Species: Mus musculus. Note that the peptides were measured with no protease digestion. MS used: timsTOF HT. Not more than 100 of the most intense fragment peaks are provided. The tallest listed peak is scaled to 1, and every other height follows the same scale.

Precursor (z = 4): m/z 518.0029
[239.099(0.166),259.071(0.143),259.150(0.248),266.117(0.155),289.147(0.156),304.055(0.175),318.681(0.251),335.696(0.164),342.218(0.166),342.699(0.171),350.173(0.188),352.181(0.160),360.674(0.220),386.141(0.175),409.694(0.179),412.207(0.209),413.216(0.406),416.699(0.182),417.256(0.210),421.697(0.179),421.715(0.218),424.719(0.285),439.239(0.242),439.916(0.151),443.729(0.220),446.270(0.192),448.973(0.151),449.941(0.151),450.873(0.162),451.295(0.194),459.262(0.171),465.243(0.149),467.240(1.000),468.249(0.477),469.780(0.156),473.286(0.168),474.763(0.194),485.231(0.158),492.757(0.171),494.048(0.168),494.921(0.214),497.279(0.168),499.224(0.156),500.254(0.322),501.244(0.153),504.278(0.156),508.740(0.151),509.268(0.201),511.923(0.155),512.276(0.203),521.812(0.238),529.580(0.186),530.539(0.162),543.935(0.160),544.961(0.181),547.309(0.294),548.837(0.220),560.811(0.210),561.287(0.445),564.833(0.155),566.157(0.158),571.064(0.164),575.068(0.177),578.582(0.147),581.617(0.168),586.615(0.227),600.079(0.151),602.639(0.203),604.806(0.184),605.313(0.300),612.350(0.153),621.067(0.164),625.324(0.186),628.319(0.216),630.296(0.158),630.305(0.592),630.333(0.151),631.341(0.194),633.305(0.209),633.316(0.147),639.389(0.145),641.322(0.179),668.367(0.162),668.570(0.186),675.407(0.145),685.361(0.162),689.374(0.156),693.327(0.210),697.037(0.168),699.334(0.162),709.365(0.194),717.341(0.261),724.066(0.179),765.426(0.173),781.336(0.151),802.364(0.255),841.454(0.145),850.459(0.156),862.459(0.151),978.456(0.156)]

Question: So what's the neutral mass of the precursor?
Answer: That works out to 2067.982 Da: (m/z − 1.00728) × 4.

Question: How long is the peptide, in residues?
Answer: Length: 19 residues.

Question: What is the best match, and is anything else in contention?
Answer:
  RFYYSSGSSSPTHAKSAHV (prob. 0.99)

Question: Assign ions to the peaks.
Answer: 413.216 y4 | 612.350 y6 | 850.459 y8 | 561.287 y11++ | 604.806 y12++ | 633.316 y13++ | 467.240 b3 | 630.305 b4 | 717.341 b5 | 465.243 y9-H2O++ | 509.268 y10-NH3++ | 699.334 b5-H2O | 439.239 a3

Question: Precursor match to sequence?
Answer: The computed m/z is 518.0013; the error is therefore +3.0 ppm.

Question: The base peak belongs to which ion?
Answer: m/z 467.240 = b3; the first 3 residues (RFY), charge 1+.

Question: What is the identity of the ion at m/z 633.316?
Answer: The ion observed at m/z 633.316 is y13++. It represents the last 13 residues (GSSSPTHAKSAHV), charge 2+.